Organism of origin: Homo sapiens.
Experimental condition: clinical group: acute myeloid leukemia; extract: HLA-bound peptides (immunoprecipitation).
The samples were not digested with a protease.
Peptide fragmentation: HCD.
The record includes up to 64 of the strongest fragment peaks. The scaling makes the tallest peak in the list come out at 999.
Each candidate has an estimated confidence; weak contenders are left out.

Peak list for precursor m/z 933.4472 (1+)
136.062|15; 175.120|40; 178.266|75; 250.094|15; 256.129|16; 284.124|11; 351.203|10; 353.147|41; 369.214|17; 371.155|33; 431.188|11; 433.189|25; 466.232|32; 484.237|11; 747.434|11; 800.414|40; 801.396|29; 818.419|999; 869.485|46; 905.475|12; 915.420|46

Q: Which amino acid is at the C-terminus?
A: That is arginine (R).

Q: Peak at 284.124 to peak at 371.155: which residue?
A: Taking the difference yields 87.031, in agreement with serine (S), residue mass 87.032.

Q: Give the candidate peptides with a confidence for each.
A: DPASIMSGR
Probability: 0.99

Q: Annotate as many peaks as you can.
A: 175.120 (y1), 256.129 (a3), 284.124 (b3), 353.147 (b4-H2O), 369.214 (int PASI), 371.155 (b4), 433.189 (y4-NH3), 466.232 (b5-H2O), 484.237 (b5), 800.414 (y8-H2O), 801.396 (y8-NH3), 818.419 (y8), 915.420 (p-H2O)

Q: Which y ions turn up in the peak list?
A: y1 and y8.

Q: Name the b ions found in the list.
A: b3, b4 and b5.